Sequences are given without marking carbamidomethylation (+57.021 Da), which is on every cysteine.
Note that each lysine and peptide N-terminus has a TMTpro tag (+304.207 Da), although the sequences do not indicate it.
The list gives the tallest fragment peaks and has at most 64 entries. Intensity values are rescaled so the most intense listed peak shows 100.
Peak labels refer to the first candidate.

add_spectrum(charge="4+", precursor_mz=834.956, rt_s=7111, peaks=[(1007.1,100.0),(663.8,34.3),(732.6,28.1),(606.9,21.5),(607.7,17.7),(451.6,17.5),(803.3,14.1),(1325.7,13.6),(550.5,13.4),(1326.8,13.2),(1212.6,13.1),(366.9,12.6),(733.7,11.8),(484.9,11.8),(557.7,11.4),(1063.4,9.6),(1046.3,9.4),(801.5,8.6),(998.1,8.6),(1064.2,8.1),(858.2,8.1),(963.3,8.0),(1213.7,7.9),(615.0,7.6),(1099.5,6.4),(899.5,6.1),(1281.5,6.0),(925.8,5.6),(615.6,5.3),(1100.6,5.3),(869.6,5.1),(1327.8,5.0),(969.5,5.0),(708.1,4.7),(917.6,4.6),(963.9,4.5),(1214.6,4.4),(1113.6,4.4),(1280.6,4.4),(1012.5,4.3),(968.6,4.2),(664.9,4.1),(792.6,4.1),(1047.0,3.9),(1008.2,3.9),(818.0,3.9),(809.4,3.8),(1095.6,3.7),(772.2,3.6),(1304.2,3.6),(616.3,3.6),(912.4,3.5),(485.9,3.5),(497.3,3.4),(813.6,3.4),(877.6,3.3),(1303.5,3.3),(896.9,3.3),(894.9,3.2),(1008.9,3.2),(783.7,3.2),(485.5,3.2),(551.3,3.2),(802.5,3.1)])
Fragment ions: 366.9 (y4^2); 484.9 (b6^2); 550.5 (b7^2); 557.7 (y8^2); 606.9 (b8^2); 615.0 (y9^2); 732.6 (y4); 733.7 (y4+i); 858.2 (y14^2); 917.6 (y6); 968.6 (b6); 1046.3 (b17-H2O^2); 1063.4 (y18^2); 1099.5 (b7); 1100.6 (b7+i); 1212.6 (b8); 1325.7 (b9); 1326.8 (b9+i)
Rank 1: TEFTQGMILPTVNGESVDPVGQPALK - 99%
Calculated mass: 3335.7932 Da
Bonds covered: 9 of 25
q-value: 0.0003
From protein: Activator of 90 kDa heat shock protein ATPase homolog 1 (Ahsa1, Q8BK64)
Organism: Mus musculus
Measured neutral mass: 3335.795 Da
Stretches of unproven order: T1-G6, P10-V12, N13-V17, P19-V20, G21-Q22, P23-K26

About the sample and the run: In terms of species, the sample is from Mus musculus. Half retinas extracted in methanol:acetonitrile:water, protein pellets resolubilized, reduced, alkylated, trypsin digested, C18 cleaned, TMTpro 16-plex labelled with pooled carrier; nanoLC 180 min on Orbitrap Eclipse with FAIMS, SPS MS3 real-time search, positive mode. Sample details: material: retina; mixed conditions: nine mouse strains at 4, 12 and 18 months, both sexes, plus pooled carrier channel. Proteins were digested with trypsin. MS2 spectra: CID, acquired on Orbitrap Eclipse. Expect fragment mass errors of up to 0.5 m/z.